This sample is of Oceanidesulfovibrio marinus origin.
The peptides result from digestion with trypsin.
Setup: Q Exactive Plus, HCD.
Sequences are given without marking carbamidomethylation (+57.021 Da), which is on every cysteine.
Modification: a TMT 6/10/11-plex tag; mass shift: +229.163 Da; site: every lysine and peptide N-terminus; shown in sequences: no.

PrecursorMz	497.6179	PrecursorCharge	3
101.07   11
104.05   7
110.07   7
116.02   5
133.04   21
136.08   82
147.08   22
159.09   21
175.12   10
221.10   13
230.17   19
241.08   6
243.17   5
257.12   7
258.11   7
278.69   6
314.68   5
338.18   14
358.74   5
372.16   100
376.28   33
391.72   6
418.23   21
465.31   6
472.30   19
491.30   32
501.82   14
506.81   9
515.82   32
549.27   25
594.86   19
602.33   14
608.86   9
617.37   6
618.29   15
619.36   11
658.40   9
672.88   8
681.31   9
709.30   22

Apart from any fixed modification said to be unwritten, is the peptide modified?
Modifications to report: none.

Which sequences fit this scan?
KEINSWQQ (high, 99%)

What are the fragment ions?
101.07 [Imm-Q], 147.08 [y1], 159.09 [Imm-W], 230.17 [intact tag], 257.12 [y2-H2O], 258.11 [y2-NH3], 358.74 [b2++], 472.30 [b4++], 506.81 [b5-H2O++], 515.82 [b5++], 608.86 [b6++], 672.88 [b7++]

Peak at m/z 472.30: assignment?
For m/z 472.30, the assignment is b4++: the first 4 residues (KEIN), charge 2+.

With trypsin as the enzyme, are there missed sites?
Missed cleavages: 1; C-terminal to K1.

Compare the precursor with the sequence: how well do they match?
Taking 497.6171 as the calculated m/z, the error equals +1.6 ppm.

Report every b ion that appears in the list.
b2, b4, b5, b6 and b7.